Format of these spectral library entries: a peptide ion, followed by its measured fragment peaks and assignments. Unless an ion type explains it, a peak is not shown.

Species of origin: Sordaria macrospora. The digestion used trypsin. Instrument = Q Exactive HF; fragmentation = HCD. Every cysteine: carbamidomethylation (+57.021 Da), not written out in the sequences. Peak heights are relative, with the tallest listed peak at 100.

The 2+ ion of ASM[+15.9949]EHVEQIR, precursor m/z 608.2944
110.072 Th / 36 = Imm-H
159.078 Th / 12 = b2
175.119 Th / 60 = y1
416.263 Th / 42 = y3
508.213 Th / 13 = b5-CH4SO
545.304 Th / 72 = y4
644.375 Th / 94 = y5
781.431 Th / 100 = y6
910.472 Th / 38 = y7
How sure: firm, 99%

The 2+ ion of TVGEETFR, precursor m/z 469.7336
72.082 Th / 18 = Imm-V
74.061 Th / 3 = a1
84.045 Th / 6 = Imm-E-H2O
102.056 Th / 2 = Imm-E
112.087 Th / 1 = Imm-R-NH3
120.082 Th / 2 = Imm-F
158.093 Th / 2 = y1-NH3
159.078 Th / 2 = internal-GE-CO
173.129 Th / 100 = a2
175.119 Th / 10 = y1
187.072 Th / 2 = internal-GE
201.125 Th / 10 = b2
305.163 Th / 3 = y2-NH3
423.235 Th / 6 = y3
552.277 Th / 6 = y4
738.344 Th / 38 = y6
How sure: good, 95%

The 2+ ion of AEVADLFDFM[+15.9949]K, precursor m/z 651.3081
102.056 Th / 20 = Imm-E
120.081 Th / 24 = Imm-F
129.102 Th / 26 = y1-H2O
130.087 Th / 8 = y1-NH3
147.113 Th / 25 = y1
173.092 Th / 66 = a2
201.087 Th / 100 = b2
230.150 Th / 7 = y2-CH4SO
272.161 Th / 5 = a3
286.140 Th / 15 = internal-VAD
294.149 Th / 14 = y2
300.156 Th / 24 = b3
371.194 Th / 3 = b4
377.217 Th / 6 = y3-CH4SO
441.218 Th / 17 = y3
492.249 Th / 12 = y4-CH4SO
556.244 Th / 5 = y4
639.316 Th / 14 = y5-CH4SO
752.400 Th / 4 = y6-CH4SO
867.431 Th / 12 = y7-CH4SO
938.467 Th / 23 = y8-CH4SO
1002.453 Th / 13 = y8
1037.529 Th / 6 = y9-CH4SO
How sure: firm, 99%

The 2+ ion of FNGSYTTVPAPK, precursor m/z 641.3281
120.081 Th / 100 = Imm-F
129.102 Th / 12 = y1-H2O
130.087 Th / 3 = y1-NH3
136.076 Th / 26 = Imm-Y
147.113 Th / 12 = y1
169.096 Th / 2 = internal-PA
172.072 Th / 3 = internal-NG
226.156 Th / 8 = y2-H2O
241.092 Th / 3 = internal-NGS-H2O
244.166 Th / 64 = y2
245.092 Th / 9 = b2-NH3
259.104 Th / 2 = internal-NGS
262.119 Th / 19 = b2
315.205 Th / 3 = y3
319.141 Th / 4 = b3
388.162 Th / 3 = b4-H2O
412.257 Th / 78 = y4
511.326 Th / 9 = y5
612.371 Th / 11 = y6
713.421 Th / 16 = y7
858.468 Th / 3 = y8-H2O
876.483 Th / 13 = y8
963.513 Th / 2 = y9
1020.531 Th / 11 = y10
How sure: firm, 99%